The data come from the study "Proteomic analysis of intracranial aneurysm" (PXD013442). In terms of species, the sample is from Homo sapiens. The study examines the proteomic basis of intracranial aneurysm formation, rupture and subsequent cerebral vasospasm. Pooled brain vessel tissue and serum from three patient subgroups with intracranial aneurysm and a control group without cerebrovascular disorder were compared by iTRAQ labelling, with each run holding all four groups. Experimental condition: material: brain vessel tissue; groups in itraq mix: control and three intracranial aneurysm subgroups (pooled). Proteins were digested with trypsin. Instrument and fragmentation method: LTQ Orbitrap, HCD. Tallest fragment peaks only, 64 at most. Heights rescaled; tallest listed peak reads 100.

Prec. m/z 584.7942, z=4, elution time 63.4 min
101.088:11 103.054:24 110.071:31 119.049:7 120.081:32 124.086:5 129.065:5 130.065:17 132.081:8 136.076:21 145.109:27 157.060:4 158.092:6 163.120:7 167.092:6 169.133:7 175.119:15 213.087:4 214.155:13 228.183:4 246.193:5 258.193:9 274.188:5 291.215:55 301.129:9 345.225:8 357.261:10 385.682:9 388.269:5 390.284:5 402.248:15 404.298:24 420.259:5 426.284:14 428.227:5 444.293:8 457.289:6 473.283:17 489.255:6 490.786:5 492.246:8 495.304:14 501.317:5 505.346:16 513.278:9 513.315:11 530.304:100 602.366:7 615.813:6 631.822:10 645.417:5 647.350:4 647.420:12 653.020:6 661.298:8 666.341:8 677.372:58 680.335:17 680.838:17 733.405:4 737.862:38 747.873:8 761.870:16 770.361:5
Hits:
1. [iTRAQ4plex]-IVSSAMEPDREYHFGQAVR | 99%
Mods: an iTRAQ 4-plex tag on the N-terminus | Molecular formula: C99[13C]3H158N29[15N]O31S | Theoretical neutral mass: 2335.1501 Da | Error: -1.0 ppm | Matched intensity: 61% | Species: Homo sapiens | Observed mass: 2335.148 Da
Fragment matches:
530.304,y5
677.372,y6
737.862,y12++
120.081,F immonium
110.071,H immonium
145.109,intact tag
136.076,Y immonium
680.838,b11++ iso1
680.335,b11++
473.283,y4
761.870,b12++
175.119,y1
426.284,b3-H2O
513.315,b4-H2O
631.822,y10++
357.261,b2
258.193,b1
301.129,YH internal
513.278,y5-NH3
661.298,PDREY internal
444.293,b3
492.246,y12+++
345.225,y3
602.366,b5
489.255,y8++
615.813,b10++
158.092,y1-NH3
274.188,y2
213.087,PD internal
733.405,b6